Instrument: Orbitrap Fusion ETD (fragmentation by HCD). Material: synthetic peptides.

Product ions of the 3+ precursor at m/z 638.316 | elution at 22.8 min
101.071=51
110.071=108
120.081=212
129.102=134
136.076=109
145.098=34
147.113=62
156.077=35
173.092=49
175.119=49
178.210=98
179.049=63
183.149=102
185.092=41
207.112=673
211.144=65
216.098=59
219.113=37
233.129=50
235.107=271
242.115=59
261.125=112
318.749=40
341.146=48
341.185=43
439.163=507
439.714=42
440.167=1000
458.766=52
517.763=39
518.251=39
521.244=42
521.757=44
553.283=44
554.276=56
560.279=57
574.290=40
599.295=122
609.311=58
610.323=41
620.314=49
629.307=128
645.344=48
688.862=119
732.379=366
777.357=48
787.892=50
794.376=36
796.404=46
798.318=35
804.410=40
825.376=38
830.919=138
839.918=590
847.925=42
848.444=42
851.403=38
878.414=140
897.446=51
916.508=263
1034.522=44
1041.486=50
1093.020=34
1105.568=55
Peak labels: 101.071 (imm. Q) | 110.071 (imm. H) | 120.081 (imm. F) | 145.098 (internal-TA-CO) | 173.092 (internal-TA) | 207.112 (a2) | 216.098 (internal-SQ) | 235.107 (b2) | 439.714 (y8 2+) | 517.763 (y9 2+) | 553.283 (y10 2+) | 560.279 (y16 3+) | 609.311 (y17 3+) | 645.344 (y12 2+) | 688.862 (y13 2+) | 732.379 (y14 2+) | 787.892 (y15-NH3 2+) | 796.404 (y15 2+) | 804.410 (b15 2+) | 830.919 (y16-H2O 2+) | 839.918 (y16 2+) | 878.414 (y8) | 1034.522 (y9) | 1105.568 (y10)
Putative IDs:
* SFSQSSALARHQAVHTAD - 99%
Matched intensity: 46%
Bonds covered: 10 of 17
Specificity: one end was not made by the enzyme
Residues whose order the peaks leave open: A7-L8, H11-H15, T16-D18